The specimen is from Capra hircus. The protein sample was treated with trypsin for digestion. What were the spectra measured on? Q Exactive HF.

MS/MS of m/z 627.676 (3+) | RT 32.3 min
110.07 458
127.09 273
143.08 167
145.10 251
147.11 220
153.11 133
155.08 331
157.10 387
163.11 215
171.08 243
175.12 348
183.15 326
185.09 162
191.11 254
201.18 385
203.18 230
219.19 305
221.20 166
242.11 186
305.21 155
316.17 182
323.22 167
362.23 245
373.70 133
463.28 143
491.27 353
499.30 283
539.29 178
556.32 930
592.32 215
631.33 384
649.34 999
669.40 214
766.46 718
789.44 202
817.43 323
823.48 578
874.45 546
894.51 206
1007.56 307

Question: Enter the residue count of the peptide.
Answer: Peptide length = 18 residues.

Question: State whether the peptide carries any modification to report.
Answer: Yes, namely an iTRAQ 8-plex tag on the N-terminus and oxidation on P8.

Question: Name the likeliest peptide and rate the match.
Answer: (itraq8)-GETGPAGP(ox)AGPIGPVGAR
Est. probability: 90%
Could also be: none found

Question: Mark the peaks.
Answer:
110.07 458 ?
127.09 273 internal GP-CO
143.08 167 internal GP(ox)-CO
145.10 251 ?
147.11 220 ?
153.11 133 ?
155.08 331 internal GP
157.10 387 internal VG
163.11 215 ?
171.08 243 internal GP(ox)
175.12 348 y1
183.15 326 ?
185.09 162 internal P(ox)A
191.11 254 ?
201.18 385 ?
203.18 230 ?
219.19 305 ?
221.20 166 ?
242.11 186 internal AGP(ox)
305.21 155 tag ion
316.17 182 ?
323.22 167 ?
362.23 245 b1
373.70 133 ?
463.28 143 a2
491.27 353 b2
499.30 283 y5
539.29 178 y6-NH3
556.32 930 y6
592.32 215 b3
631.33 384 b4-H2O
649.34 999 b4
669.40 214 y7
766.46 718 y8
789.44 202 a6
817.43 323 b6
823.48 578 y9
874.45 546 b7
894.51 206 y10
1007.56 307 y11

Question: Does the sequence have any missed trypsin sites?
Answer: There are none.